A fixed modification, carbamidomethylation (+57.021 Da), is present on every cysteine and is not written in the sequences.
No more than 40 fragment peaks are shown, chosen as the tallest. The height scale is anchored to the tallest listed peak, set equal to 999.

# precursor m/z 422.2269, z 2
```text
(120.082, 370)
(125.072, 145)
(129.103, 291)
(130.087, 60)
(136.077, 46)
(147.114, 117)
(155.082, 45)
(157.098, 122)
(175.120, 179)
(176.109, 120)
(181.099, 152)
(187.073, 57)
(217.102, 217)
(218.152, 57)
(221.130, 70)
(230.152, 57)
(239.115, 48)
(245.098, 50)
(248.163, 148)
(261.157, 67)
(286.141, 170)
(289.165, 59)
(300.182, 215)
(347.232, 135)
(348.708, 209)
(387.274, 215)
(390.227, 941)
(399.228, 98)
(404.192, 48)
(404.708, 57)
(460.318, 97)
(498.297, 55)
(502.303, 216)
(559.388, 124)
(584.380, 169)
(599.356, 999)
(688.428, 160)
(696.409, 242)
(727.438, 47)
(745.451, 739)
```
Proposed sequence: M(+15.99)PPDVIR
Confidence: 99%
Close rivals: none
Modified residues: oxidation on M1; Elemental formula: C36H62N10O11S; Precursor mass error: +8.6 ppm; Matched intensity: 49%; Backbone bonds with an ion: 5 of 6; Observed mass: 842.439 Da
Fragment ions:
ion	m/z
y5	599.36
p-CH4SO++	390.23
y6	696.41
a2	217.10
y4	502.30
y3	387.27
y5++	300.18
y6++	348.71
y1	175.12
b2-CH4SO	181.10
b2	245.10

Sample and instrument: The material is from Homo sapiens. For digestion, trypsin was used. The peptide ions were fragmented by HCD.